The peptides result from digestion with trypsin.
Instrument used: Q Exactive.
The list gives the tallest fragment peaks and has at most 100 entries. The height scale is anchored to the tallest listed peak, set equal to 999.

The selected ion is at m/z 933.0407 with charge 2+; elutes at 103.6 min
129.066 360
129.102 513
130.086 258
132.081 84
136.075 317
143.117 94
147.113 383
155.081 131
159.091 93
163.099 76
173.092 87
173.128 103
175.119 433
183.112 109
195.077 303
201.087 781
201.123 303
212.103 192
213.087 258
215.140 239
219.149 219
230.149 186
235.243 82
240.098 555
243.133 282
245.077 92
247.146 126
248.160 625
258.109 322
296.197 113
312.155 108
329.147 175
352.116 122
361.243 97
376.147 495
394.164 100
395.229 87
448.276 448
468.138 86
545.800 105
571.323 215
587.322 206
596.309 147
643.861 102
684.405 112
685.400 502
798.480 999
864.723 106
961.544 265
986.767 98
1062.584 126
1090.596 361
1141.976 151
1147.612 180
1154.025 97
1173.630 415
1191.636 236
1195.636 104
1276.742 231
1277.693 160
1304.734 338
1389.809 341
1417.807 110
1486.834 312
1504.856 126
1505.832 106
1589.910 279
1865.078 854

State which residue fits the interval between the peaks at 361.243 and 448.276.
The difference is 87.033, which corresponds to serine (S), residue mass 87.032.

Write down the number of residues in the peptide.
It contains 16 residues.

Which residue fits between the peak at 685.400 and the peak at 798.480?
The gap is 113.080, which matches leucine or isoleucine (L/I), residue mass 113.084.

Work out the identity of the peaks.
147.113 [y1], 248.160 [y2], 361.243 [y3], 448.276 [y4], 685.400 [b6], 798.480 [b7], 961.544 [b8], 1090.596 [b9], 545.800 [b9²⁺], 1191.636 [b10], 1304.734 [b11], 1417.807 [b12], 1504.856 [b13], 129.102 [y1-H2O], 130.086 [y1-NH3], 230.149 [y2-H2O], 1173.630 [b10-H2O], 587.322 [b10-H2O²⁺], 643.861 [b11-H2O²⁺], 1486.834 [b13-H2O], 1389.809 [a12], 1865.078 [prec], 376.147 [internal YET-H2O], 394.164 [internal YET], 136.075 [imm Y]

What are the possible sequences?
* RSIQTVLYETLLSLTK: 0.99